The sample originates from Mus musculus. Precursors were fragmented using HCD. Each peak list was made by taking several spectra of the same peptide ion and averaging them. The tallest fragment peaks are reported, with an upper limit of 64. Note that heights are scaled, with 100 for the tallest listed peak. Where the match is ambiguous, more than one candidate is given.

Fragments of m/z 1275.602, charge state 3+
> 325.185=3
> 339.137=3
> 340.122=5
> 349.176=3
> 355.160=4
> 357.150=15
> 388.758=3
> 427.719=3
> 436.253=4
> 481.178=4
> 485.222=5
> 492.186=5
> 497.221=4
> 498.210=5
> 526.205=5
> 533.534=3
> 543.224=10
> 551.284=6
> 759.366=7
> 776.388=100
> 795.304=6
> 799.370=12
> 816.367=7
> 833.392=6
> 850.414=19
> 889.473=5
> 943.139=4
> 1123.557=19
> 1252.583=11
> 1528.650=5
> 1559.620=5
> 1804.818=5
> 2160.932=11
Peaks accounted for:
551.284 → y(4)
776.388 → y(6)
889.473 → y(7)
1252.583 → y(10)
357.150 → b(3)
543.224 → b(4)
850.414 → b(7)
759.366 → y(6)-NH3
339.137 → b(3)-H2O
340.122 → b(3)-NH3
526.205 → b(4)-NH3
355.160 → internal PQE
492.186 → internal PSFC[Carbamidomethyl]
795.304 → internal PC[Carbamidomethyl]FFQD
Likeliest peptide: QNNWPPLPSFC[Carbamidomethyl]PVKPC[Carbamidomethyl]FFQDISM[Oxidation]EIPQEFQK
Estimated probability: 0.90
Modifications: carbamidomethylation on C11, carbamidomethylation on C16 and oxidation on M23
Theoretical neutral mass: 3823.7837 Da
Intensity explained: 64%
Bonds covered: 7 of 30
From protein: Secretory carrier-associated membrane protein 3 (Scamp3, O35609)
Taxon: Mus musculus
Order not shown by the fragments: Q1-N3, P5-L7, P8-I21, S22-E24, P26-Q27, E28-K31